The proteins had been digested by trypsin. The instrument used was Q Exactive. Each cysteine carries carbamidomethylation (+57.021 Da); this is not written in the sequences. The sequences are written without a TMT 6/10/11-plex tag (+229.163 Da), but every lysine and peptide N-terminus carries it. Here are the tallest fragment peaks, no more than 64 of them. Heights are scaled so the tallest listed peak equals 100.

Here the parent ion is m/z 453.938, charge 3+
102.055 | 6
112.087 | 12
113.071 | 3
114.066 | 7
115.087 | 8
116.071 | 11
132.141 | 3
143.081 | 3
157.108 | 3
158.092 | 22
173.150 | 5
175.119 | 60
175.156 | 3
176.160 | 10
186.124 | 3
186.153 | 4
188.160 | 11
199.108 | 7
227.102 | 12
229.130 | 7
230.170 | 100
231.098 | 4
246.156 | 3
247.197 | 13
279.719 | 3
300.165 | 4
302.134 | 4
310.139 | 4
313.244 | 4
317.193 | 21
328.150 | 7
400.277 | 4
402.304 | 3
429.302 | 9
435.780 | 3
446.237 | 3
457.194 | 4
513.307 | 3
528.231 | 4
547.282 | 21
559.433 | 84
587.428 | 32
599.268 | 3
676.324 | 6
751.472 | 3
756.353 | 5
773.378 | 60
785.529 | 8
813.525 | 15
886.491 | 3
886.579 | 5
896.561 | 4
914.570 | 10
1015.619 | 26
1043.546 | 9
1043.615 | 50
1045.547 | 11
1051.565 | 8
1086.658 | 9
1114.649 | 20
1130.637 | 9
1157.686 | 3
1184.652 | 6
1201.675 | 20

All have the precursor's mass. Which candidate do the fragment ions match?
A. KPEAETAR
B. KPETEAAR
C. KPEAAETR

The peptide is KPETEAAR (B).

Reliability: 99%
Peak labels:
y1	175.119
y2	246.156
y3	317.193
y4	446.237
y5	547.282
y6	676.324
y7	773.378
b1	587.428
b3	813.525
b4	914.570
b5	1043.615
b6	1114.649
y1-H2O	157.108
y1-NH3	158.092
y2-NH3	229.130
y3-NH3	300.165
y7-NH3	756.353
b4-H2O	896.561
b5-H2O^2	513.307
a1	559.433
a3	785.529
a4	886.579
a5	1015.619
a6	1086.658
internal-AA-CO	115.087
internal-AA	143.081
internal-PE-CO	199.108
internal-PE	227.102
internal-ET	231.098
internal-TEA	302.134
internal-PET-H2O	310.139
internal-PET	328.150
internal-PETE	457.194
internal-PETEA	528.231
internal-PETEAA	599.268
Imm-E	102.055
Imm-R-NH3	112.087
tag ion	230.170